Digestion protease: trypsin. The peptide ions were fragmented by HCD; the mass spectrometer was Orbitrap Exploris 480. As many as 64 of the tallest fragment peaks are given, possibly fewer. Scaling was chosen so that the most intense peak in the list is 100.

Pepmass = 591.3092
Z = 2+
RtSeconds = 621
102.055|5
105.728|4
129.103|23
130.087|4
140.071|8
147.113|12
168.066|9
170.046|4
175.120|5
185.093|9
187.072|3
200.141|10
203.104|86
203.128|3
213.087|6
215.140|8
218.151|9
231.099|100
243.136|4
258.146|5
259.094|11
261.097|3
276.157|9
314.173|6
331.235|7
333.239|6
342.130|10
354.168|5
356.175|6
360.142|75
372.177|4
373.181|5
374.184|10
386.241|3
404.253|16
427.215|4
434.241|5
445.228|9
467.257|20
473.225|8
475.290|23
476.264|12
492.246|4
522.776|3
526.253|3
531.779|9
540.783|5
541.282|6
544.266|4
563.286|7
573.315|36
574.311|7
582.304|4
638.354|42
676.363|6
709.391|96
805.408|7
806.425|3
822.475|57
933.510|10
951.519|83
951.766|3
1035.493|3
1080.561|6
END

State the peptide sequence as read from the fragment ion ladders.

The precursor is at m/z 591.3092, its charge is 2+, and its neutral mass is 1180.604 Da.

In the y series, reading runs from the C-terminus and begins at water plus a proton (19.018):
y1 147.113: +128.095 = K
y2 276.157: +129.044 = E
y3 404.253: +128.096 = K
y4 475.290: +71.037 = A
y5 638.354: +163.064 = Y
y6 709.391: +71.037 = A
y7 822.475: +113.084 = L/I
y8 951.519: +129.044 = E
y9 1080.561: +129.042 = E
How far from the last y ion to MH+? 101.05 = T

b ladder, read from the N-terminal end, beginning with a proton (1.007):
b2 231.099: +230.092 = a gap consistent with E + T, or M + V
b3 360.142: +129.043 = E
b4 473.225: +113.083 = L/I
b5 544.266: +71.041 = A

Assigned peptide TEEIAYAKEK, theoretical mass 1180.598 Da. Caveat: nothing in these steps tells L from I.

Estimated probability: 0.99
Fragment assignments: 147.113 is y1 +K, 276.157 is y2 +E, 404.253 is y3 +K, 475.290 is y4 +A, 638.354 is y5 +Y, 709.391 is y6 +A, 822.475 is y7 +I, 951.519 is y8 +E, 476.264 is y8²⁺, 1080.561 is y9 +E, 540.783 is y9²⁺, 231.099 is b2 +TE, 360.142 is b3 +E, 473.225 is b4 +I, 544.266 is b5 +A, 129.103 is y1-H2O, 130.087 is y1-NH3, 258.146 is y2-H2O, 386.241 is y3-H2O, 933.510 is y8-H2O, 467.257 is y8-H2O²⁺, 531.779 is y9-H2O²⁺, 213.087 is b2-H2O, 342.130 is b3-H2O, 526.253 is b5-H2O, 203.104 is a2, 445.228 is a4, 582.304 is precursor-H2O²⁺, 200.141 is internal AK, 215.140 is internal EI-CO, 243.136 is internal EI, 259.094 is internal EE, 314.173 is internal EIA, 354.168 is internal EEI-H2O, 372.177 is internal EEI, 434.241 is internal AYAK, 492.246 is internal YAKE, 102.055 is imm(E), 541.282 is y9²⁺ M+1